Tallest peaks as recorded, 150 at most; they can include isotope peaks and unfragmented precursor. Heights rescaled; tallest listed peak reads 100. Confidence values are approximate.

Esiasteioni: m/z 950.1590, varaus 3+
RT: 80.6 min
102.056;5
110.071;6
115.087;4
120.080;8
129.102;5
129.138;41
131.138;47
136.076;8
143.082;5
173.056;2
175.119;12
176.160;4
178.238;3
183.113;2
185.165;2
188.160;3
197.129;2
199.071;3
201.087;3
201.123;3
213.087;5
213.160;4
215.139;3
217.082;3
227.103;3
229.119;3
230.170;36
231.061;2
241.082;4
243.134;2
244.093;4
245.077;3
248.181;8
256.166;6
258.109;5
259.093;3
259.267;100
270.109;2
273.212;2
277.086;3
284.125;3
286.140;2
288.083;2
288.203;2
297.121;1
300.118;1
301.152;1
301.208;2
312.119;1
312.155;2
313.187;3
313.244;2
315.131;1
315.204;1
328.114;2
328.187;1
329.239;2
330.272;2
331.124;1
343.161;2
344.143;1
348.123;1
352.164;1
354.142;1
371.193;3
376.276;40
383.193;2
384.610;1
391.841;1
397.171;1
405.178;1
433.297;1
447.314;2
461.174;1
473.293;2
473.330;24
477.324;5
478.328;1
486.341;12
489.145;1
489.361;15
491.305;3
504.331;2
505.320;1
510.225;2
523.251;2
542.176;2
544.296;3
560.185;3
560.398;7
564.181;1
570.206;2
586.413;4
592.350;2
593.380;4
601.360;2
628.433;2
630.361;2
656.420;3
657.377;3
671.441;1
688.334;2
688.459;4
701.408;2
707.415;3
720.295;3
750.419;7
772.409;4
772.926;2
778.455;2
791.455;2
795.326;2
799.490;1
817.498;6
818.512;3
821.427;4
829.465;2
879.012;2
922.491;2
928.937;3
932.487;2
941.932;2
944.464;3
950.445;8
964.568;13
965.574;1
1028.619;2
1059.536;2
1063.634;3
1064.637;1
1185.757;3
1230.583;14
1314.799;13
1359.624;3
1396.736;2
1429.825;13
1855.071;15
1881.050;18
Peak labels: imm. E (102.056), imm. F (120.080), tag reporter (129.138), tag reporter (131.138), intact tag (230.170), y1 (376.276), y2 (473.330), b3 (544.296), y3 (586.413), b4 (657.377), b5 (772.409), b10 (1230.583), b11 (1359.624)
Putative peptide: [+229.1629]-NAELN[+0.9840]GN[+0.9840]TNAEFAVGEAETVIPK[+229.1629]
ID confidence: fair
Close rivals: none
Measured neutral mass: 2847.455 Da

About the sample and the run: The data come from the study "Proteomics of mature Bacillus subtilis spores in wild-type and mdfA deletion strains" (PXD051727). Sampled organism(s): Bacillus subtilis PY79. Sample details: strain: PY79; material: mature spores; extract: high pH reversed-phase peptide fraction; fraction: 1. Cleavage enzyme: trypsin. Which instrument? Orbitrap Fusion.